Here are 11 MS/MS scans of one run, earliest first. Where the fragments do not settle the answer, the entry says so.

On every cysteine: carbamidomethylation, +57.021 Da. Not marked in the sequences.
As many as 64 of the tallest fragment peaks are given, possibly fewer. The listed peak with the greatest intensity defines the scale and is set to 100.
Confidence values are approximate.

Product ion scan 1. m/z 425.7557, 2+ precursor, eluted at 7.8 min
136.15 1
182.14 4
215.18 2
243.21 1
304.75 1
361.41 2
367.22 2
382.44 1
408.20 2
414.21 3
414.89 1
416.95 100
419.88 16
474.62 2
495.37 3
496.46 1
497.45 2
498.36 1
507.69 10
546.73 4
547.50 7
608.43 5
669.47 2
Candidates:
#1 ELIKKGY, probability 0.90
Calculated mass: 849.4960 Da | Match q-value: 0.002 | Protein's organism: Homo sapiens | Precursor neutral mass: 849.497 Da | Order not fixed by the main ion series: K5-G6
Fragment assignments:
416.95  precursor-H2O²⁺
608.43  y5
182.14  y1
495.37  y4
215.18  a2
361.41  y6²⁺
367.22  y3
669.47  b6
136.15  imm. Y
243.21  b2
496.46  y4 M+1

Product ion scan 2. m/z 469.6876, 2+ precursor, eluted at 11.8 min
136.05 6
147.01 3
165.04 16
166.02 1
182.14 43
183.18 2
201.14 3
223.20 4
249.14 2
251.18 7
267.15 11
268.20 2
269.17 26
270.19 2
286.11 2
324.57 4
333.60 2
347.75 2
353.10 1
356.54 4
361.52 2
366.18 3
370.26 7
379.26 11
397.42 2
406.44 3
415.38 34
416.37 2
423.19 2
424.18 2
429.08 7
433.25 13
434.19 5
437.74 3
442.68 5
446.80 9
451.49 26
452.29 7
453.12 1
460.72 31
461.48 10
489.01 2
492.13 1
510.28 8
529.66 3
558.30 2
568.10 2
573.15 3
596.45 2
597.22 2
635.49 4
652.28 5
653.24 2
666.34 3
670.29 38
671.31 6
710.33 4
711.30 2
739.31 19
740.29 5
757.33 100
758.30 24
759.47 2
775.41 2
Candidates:
#1 DLHGSCSY, probability 0.99
Calculated mass: 937.3600 Da | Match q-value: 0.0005 | Protein's organism: Homo sapiens | Precursor neutral mass: 937.361 Da | Order not fixed by the main ion series: D1-L2
Fragment assignments:
757.33  b7
182.14  y1
670.29  b6
460.72  precursor-H2O²⁺
269.17  y2
758.30  b7 M+1
739.31  b7-H2O
379.26  b7²⁺
510.28  b5
429.08  y3
251.18  y2-H2O
671.31  b6 M+1
136.05  imm. Y
652.28  b6-H2O
740.29  b7-H2O M+1
710.33  y6
201.14  a2
366.18  b3
573.15  y5
653.24  b6-H2O M+1
711.30  y6 M+1
423.19  b4

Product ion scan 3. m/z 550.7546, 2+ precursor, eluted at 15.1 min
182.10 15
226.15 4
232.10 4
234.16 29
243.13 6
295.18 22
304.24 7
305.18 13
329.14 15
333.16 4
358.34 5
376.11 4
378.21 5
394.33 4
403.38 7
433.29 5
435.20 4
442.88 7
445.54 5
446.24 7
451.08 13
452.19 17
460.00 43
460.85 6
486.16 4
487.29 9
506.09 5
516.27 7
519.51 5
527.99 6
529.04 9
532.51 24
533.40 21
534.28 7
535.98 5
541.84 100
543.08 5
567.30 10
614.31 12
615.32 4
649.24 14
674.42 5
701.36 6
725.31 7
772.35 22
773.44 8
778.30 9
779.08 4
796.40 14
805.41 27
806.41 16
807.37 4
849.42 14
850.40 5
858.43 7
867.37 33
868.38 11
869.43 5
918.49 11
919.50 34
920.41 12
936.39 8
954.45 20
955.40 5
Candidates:
#1 NKDQQSAFY, probability 0.99
Calculated mass: 1099.4934 Da | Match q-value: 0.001 | Protein's organism: Staphylococcus aureus | Precursor neutral mass: 1099.495 Da | Order not fixed by the main ion series: N1-K2
Fragment assignments:
541.84  precursor-H2O²⁺
919.50  b8
772.35  b7
329.14  y2
182.10  y1
614.31  b5
920.41  b8 M+1
487.29  y4
773.44  b7 M+1
725.31  y6-H2O
858.43  y7
243.13  b2
701.36  b6
358.34  b3
226.15  b2-NH3
486.16  b4

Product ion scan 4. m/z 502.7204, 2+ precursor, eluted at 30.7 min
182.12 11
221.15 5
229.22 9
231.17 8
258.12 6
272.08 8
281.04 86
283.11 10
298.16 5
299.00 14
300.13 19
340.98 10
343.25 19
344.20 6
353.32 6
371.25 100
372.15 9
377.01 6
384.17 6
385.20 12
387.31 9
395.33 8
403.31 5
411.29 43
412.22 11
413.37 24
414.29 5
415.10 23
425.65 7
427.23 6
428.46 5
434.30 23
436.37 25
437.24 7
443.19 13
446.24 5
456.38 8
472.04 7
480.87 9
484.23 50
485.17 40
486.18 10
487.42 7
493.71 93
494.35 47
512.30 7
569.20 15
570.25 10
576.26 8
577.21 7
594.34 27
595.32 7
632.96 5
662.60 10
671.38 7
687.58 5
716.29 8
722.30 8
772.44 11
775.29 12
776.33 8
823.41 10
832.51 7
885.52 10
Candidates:
#1 SSNFGTQTY, probability 0.99
Calculated mass: 1003.4247 Da | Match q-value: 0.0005 | Protein's organism: Homo sapiens | Precursor neutral mass: 1003.426 Da | Order not fixed by the main ion series: S1-N3
Fragment assignments:
493.71  precursor-H2O²⁺
411.29  y3
594.34  b6
436.37  b4
569.20  y5
182.12  y1
412.22  y3 M+1
823.41  b8
283.11  y2
716.29  y6
272.08  b3-NH3
576.26  b6-H2O
722.30  b7
437.24  b4 M+1
512.30  y4
595.32  b6 M+1

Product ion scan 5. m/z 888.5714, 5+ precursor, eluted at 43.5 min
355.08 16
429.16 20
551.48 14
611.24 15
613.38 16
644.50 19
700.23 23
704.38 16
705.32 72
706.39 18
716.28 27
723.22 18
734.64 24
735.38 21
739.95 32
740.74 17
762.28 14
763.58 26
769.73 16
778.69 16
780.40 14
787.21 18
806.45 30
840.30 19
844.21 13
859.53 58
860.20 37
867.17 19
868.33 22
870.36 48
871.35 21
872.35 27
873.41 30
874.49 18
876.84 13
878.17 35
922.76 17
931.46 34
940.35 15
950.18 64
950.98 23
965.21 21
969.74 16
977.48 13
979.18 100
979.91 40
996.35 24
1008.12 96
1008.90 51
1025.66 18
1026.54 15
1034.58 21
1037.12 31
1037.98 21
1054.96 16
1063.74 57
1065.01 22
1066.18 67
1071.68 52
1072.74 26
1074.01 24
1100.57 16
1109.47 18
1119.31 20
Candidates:
#1 TSDCSERCSCSSSSGLTCQAAGCPPGRVCEVKAEARNCW selected as M+1, probability 0.75
#2 TSDCSERCSCSSSSGLTCQAAGCPPGRVCEVKAEARN(+0.98)CW, probability 0.15
#3 anything else, probability 0.10
Deamidation and a 13C precursor both add about 1 Da.
Protein's organism: Homo sapiens | Precursor neutral mass: 4437.821 Da (M+1 peak)
Fragment assignments under the best match:
1008.12  y27³⁺
1066.18  y29³⁺
950.18  y25³⁺
859.53  y22³⁺
739.95  y19³⁺
1037.12  y28³⁺
806.45  y21³⁺
763.58  y20³⁺
996.35  b8
1034.58  y8
965.21  y16²⁺
1109.47  y19²⁺

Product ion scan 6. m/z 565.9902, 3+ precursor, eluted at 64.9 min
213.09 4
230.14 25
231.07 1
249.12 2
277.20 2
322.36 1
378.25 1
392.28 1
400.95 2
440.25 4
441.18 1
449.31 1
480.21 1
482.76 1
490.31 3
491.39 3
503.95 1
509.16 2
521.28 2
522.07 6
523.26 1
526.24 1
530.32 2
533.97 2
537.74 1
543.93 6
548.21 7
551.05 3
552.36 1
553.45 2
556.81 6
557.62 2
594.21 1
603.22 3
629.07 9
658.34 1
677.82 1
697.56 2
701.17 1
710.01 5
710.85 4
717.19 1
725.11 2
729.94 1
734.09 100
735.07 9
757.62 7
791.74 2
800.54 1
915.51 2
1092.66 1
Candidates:
#1 FGQVRLVDGKGVPIPN, probability 0.90
Calculated mass: 1694.9468 Da | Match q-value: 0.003 | Protein's organism: Homo sapiens | Precursor neutral mass: 1694.949 Da | Order not fixed by the main ion series: F1-K10, G11-V12, P13-I14, P15-N16
Fragment assignments:
734.09  b14²⁺
230.14  y2
629.07  b12²⁺
440.25  y4
213.09  y2-NH3
551.05  b10²⁺
725.11  b14-H2O²⁺
441.18  y4 M+1

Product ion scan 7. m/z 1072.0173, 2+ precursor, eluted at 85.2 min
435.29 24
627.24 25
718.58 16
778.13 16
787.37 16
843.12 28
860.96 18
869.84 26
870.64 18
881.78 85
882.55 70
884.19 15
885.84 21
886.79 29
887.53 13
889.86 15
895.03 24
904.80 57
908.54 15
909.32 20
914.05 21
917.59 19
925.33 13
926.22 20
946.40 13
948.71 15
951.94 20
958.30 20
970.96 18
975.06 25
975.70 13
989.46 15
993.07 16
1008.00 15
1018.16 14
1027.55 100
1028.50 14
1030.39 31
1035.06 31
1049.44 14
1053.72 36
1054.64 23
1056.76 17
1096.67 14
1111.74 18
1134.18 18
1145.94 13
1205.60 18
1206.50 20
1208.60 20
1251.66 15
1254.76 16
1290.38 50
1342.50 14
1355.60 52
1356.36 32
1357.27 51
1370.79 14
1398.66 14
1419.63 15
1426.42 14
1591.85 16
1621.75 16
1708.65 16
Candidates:
#1 SVGAN(+0.98)LTTFDGARGATTSPGVY, probability 0.45
#2 anything else, probability 0.55
Precursor neutral mass: 2142.020 Da
Fragment assignments:
627.24  b7-NH3
435.29  y4
1621.75  b17
1708.65  b18
1251.66  y13
989.46  b10-H2O
1419.63  b15
1398.66  y14

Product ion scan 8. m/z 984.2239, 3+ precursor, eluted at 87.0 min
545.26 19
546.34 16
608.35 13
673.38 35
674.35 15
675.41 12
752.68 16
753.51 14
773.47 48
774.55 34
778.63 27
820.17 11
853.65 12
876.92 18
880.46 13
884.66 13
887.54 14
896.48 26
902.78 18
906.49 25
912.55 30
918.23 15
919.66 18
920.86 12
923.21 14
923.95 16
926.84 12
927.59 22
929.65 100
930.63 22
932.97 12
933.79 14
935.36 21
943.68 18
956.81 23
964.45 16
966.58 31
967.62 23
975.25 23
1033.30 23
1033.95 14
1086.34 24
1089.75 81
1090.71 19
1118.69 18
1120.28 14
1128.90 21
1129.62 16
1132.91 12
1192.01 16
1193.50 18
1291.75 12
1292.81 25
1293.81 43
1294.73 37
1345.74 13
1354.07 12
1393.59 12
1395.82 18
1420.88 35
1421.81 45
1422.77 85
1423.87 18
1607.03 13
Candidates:
#1 VQHPN(+0.98)GNKQKNVPLPVIAELPPKVSVF, probability 0.50
#2 VQHPNGNKQKN(+0.98)VPLPVIAELPPKVSVF, probability 0.15
#3 VQHPNGNKQ(+0.98)KNVPLPVIAELPPKVSVF, probability 0.10
#4 VQHPNGN(+0.98)KQKNVPLPVIAELPPKVSVF, probability 0.10
#5 anything else, probability 0.15
Same sequence; the site is what is uncertain.
Precursor neutral mass: 2949.650 Da
Fragment assignments under the best match:
929.65  b26³⁺
1089.75  b20²⁺
773.47  y7
1293.81  y24²⁺
673.38  b12²⁺
778.63  b14²⁺
896.48  b25³⁺
1033.30  b19²⁺
876.92  b16²⁺
1395.82  y13
1345.74  b12
932.97  b17²⁺
1393.59  b26²⁺

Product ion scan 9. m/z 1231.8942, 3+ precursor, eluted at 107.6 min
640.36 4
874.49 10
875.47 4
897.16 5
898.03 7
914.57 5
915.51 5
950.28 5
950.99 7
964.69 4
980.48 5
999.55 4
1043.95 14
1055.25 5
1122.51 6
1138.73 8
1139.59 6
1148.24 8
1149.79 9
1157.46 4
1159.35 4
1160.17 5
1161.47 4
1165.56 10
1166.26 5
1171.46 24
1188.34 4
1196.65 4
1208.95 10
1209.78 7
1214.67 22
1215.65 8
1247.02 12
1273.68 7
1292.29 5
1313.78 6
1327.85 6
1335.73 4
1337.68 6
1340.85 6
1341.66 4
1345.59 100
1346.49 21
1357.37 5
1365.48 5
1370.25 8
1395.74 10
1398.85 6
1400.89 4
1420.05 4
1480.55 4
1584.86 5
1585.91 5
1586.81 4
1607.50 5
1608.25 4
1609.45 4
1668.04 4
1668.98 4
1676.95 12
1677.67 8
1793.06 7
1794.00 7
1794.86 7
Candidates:
#1 NLLPVKDLSSFPSSVNQQEEDNEDCISHDNVY selected as M+1, probability 0.55
#2 NLLPVKDLSSFPSSVN(+0.98)QQEEDNEDCISHDNVY, probability 0.15
#3 NLLPVKDLSSFPSSVNQ(+0.98)QEEDNEDCISHDNVY, probability 0.10
#4 anything else, probability 0.20
Protein's organism: Bos taurus | Precursor neutral mass: 3692.661 Da (M+1 peak)
Fragment assignments under the best match:
1171.46  b31³⁺
1214.67  b11
1676.95  y29²⁺
1165.56  b31-H2O³⁺ or b31-NH3³⁺
1148.24  y19²⁺
1215.65  b11 M+1
1398.85  b13
1313.78  y22²⁺
1122.51  y9
1585.91  b15 M+1
980.48  b9
1584.86  b15
1365.48  y11
1480.55  y12
1196.65  b11-H2O

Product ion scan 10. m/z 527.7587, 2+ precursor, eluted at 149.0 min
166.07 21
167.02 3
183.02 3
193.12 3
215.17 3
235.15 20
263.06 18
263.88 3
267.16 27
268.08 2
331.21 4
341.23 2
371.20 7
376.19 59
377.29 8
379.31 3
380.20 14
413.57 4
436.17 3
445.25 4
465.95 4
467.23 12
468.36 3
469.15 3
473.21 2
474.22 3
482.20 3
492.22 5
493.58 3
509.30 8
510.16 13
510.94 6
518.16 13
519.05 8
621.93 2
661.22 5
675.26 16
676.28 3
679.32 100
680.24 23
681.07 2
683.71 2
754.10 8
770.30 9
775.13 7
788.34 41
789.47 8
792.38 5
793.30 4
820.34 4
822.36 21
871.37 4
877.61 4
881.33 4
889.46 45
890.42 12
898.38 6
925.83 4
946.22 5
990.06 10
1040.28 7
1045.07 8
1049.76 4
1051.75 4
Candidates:
#1 DFLPDSITF, probability 0.99
Calculated mass: 1053.5019 Da | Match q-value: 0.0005 | Precursor neutral mass: 1053.503 Da | Order not fixed by the main ion series: D1-F2
Fragment assignments:
679.32  y6
376.19  b3
889.46  b8
788.34  b7
267.16  y2
680.24  y6 M+1
166.07  y1
235.15  a2
263.06  b2
675.26  b6
380.20  y3
890.42  b8 M+1
467.23  y4
770.30  b7-H2O
377.29  b3 M+1
789.47  b7 M+1
661.22  y6-H2O
792.38  y7
871.37  b8-H2O
445.25  a4
676.28  b6 M+1
468.36  y4 M+1
473.21  b4

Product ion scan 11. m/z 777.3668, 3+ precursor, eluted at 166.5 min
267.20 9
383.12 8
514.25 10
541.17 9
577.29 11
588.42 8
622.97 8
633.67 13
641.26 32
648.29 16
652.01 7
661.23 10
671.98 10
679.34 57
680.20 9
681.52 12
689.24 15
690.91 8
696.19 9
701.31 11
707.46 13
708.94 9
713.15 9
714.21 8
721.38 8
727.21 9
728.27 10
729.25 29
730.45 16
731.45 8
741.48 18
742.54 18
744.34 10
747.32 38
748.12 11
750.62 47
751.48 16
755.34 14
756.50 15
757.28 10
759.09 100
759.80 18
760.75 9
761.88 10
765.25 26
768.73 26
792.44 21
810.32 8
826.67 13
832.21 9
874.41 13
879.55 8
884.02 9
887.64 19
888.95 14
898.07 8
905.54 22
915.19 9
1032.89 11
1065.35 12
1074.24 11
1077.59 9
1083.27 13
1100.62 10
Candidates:
#1 SDTSSVAVGCLAQDFLPDSITF, probability 0.90
Calculated mass: 2329.0784 Da | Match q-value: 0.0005 | Protein's organism: Homo sapiens | Precursor neutral mass: 2329.079 Da | Order not fixed by the main ion series: S1-V6, G9-L11, A12-F15, P17-I20
Fragment assignments:
679.34  y6
747.32  b8
729.25  b8-H2O
792.44  y7
730.45  b8-H2O M+1
648.29  b7
1083.27  b21²⁺
826.67  b16²⁺
577.29  b6
267.20  y2
680.20  y6 M+1
1077.59  b11

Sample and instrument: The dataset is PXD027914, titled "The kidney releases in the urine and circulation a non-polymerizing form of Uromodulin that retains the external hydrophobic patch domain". Species: Homo sapiens. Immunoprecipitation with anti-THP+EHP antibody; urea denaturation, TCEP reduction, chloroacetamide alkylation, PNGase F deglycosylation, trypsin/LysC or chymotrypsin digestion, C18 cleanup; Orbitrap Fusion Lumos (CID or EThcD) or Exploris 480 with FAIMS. Proteins were cut into peptides with chymotrypsin. How were the ions fragmented? By CID. Fragments were measured at unit resolution, so match them within 0.5 m/z.